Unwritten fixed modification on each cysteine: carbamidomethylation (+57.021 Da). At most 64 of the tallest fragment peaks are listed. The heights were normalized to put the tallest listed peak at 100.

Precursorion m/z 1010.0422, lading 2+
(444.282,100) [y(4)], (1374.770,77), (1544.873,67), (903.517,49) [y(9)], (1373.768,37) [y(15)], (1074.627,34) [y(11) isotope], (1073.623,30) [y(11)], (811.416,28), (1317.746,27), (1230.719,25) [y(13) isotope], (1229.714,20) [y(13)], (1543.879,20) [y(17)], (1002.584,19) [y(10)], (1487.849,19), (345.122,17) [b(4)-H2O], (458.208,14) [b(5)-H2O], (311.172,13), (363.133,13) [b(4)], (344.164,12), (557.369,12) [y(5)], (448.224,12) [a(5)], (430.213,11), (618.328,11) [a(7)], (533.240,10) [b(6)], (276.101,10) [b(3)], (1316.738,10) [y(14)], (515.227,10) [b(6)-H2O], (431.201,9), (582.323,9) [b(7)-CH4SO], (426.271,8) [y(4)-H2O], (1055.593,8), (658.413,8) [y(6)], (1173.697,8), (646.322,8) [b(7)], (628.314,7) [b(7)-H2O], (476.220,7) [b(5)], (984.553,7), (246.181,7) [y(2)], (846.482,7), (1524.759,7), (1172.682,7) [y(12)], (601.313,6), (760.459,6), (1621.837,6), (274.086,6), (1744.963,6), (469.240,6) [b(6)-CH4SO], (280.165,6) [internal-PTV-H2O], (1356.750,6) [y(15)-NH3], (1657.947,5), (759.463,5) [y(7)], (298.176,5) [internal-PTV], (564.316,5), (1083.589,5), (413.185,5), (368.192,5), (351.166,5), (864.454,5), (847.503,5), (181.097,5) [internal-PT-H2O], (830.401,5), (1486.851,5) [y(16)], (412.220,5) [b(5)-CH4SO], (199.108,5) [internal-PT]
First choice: AGM(ox)SLGLGSGVAVGSTTLPTVK [very strong, 99%]
Modified residues: oxidation on M3; Intensity explained: 60%; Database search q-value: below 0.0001; Residues whose order the peaks leave open: A1-M3, G14-S15, P19-T20, V21-K22

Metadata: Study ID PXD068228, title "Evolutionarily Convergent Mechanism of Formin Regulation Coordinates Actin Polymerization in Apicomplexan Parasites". The sample derives from Toxoplasma gondii ME49. The study asks how formin 1 (FRM1) in Toxoplasma gondii is positioned at the parasite apex and regulated during the switch from intracellular replication to motility. Proteins bound to beads, likely co-purifying with FRM1, were identified by mass spectrometry; this revealed a complex with a protein methyltransferase. Conditions of this sample: strain: ME49; extract: in-gel tryptic digest. Proteins were proteolysed with trypsin. MS used: Orbitrap Eclipse.